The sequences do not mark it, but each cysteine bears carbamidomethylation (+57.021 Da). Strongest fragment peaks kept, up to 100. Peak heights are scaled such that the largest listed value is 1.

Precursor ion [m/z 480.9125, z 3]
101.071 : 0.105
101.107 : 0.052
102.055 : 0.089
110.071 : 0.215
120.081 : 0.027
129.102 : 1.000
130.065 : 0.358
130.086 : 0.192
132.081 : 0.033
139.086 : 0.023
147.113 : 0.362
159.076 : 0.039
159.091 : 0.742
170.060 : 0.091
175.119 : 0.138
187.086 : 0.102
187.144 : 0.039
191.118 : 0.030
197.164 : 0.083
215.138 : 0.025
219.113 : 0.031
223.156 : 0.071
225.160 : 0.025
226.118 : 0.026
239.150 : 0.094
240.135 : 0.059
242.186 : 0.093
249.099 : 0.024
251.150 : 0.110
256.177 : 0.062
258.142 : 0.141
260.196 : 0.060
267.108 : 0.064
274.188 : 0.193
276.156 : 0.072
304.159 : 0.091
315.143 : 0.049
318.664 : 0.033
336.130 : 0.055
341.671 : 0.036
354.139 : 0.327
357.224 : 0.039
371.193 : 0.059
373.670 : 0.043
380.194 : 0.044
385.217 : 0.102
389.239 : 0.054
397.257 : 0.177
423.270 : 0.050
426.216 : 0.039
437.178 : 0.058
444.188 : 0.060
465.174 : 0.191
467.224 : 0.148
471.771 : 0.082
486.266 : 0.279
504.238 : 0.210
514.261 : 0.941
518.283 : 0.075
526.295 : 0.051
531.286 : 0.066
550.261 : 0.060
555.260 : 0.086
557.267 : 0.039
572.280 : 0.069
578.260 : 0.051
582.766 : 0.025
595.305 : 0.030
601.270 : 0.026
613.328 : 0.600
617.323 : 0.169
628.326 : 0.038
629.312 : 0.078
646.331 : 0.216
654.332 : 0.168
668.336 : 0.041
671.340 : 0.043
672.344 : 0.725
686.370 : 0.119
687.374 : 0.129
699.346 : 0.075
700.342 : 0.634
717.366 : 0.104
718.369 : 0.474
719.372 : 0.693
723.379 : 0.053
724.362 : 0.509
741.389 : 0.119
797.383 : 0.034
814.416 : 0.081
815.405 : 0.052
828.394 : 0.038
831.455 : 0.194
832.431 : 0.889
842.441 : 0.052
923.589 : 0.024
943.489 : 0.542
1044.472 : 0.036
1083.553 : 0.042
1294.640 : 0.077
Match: VREEWQSEHIK
Assignment confidence: 99%
Monoisotopic mass: 1439.7157 Da
Precursor mass error: -0.0 ppm
Explained intensity: 52%
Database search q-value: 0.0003
Assigned peaks: 129.102: y1-H2O, 514.261: b4, 159.091: imm. W, 672.344: a5, 700.342: b5, 613.328: y5, 724.362: y6-NH3, 147.113: y1, 354.139: int(SEH), 486.266: a4, 110.071: imm. H, 130.086: y1-NH3, 397.257: y3, 467.224: int(SEHI), 741.389: y6, 101.071: imm. Q, 385.217: b3, 239.150: b2-NH3, 242.186: y2-H2O, 102.055: imm. E, 256.177: b2, 260.196: y2, 444.188: int(EWQ), 371.193: y6++, 336.130: int(SEH-H2O), 723.379: y6-H2O, 101.107: imm. K, 526.295: y4, 380.194: int(EHI), 671.340: y10++, 357.224: a3, 828.394: b6, 341.671: b5-H2O++, 1044.472: b8, 120.081: b2-NH3++, 601.270: int(REEW), 582.766: b9-NH3++

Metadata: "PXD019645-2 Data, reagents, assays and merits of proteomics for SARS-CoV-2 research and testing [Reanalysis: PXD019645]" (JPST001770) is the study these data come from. Peptides were produced with trypsin as the protease. The experiment used Orbitrap Fusion Lumos as its mass spectrometer.